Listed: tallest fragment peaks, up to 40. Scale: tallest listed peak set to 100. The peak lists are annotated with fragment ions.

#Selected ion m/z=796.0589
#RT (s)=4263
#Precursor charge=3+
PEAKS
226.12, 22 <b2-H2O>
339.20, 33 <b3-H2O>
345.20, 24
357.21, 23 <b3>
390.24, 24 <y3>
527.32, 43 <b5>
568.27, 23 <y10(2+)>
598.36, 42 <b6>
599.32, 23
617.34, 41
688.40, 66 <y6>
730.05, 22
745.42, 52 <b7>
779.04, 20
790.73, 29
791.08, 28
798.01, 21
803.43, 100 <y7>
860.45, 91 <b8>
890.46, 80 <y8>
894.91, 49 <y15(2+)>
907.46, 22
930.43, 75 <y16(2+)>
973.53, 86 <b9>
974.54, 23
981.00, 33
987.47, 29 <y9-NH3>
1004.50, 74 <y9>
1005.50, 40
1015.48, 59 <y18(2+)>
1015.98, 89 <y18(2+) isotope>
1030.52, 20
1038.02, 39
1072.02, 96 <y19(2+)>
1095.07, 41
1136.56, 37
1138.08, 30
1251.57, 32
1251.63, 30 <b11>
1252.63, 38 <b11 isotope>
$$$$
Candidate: DKLGLAFDIYDMNSN(+0.98)GQIDKK
Certainty: high, 98%
Competing matches: -
Mods: deamidation on N15
Chemical formula: C104H164N26O36S
Precursor mass error: +1.1 ppm
Share of listed intensity explained: 70%
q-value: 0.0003

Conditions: The sample was taken from Adineta vaga. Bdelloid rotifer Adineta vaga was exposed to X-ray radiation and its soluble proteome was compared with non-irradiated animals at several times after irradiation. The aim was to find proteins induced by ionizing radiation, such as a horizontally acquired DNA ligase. Experimental condition: material: whole animal soluble protein extract. Proteins were cut into peptides with trypsin. Spectra were acquired on timsTOF Pro.